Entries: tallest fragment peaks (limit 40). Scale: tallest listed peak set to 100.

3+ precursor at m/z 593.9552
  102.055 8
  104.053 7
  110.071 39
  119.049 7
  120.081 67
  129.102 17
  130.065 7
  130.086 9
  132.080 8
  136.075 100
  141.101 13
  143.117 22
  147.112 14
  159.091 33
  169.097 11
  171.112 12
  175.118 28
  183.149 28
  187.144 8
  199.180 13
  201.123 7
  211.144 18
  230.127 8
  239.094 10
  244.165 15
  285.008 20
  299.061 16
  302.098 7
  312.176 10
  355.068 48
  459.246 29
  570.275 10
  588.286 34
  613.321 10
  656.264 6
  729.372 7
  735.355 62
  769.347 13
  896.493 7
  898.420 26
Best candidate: LPAWN(+0.98)GELYFEFHR, fairly high, 90%
Error: +1.2 ppm; Bond coverage: 8 of 13
Interpreted peaks: immonium E (102.055) | immonium H (110.071) | immonium F (120.081) | immonium Y (136.075) | PA-CO internal (141.101) | immonium W (159.091) | PA internal (169.097) | y1 (175.118) | a2 (183.149) | b2 (211.144) | y3(2+) (230.127) | N(+0.98)GE internal (302.098) | y2 (312.176) | y3 (459.246) | y4-H2O (570.275) | y4 (588.286) | PAWN(+0.98)GE internal (656.264) | y5 (735.355) | b7 (769.347) | y6 (898.420)

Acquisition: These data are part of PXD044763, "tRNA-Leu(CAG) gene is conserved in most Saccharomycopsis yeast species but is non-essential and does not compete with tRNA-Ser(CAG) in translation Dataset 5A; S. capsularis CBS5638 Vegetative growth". Derived from Saccharomycopsis capsularis. Recorded for this sample: strain: CBS5638; material: cells; time: 3 days (vegetative growth); medium: YPD agar. Peptides were produced with trypsin as the protease. The peptides were measured on Q Exactive. The peak lists were processed by MaxQuant, which moves fragments of known charge to their 1+ m/z.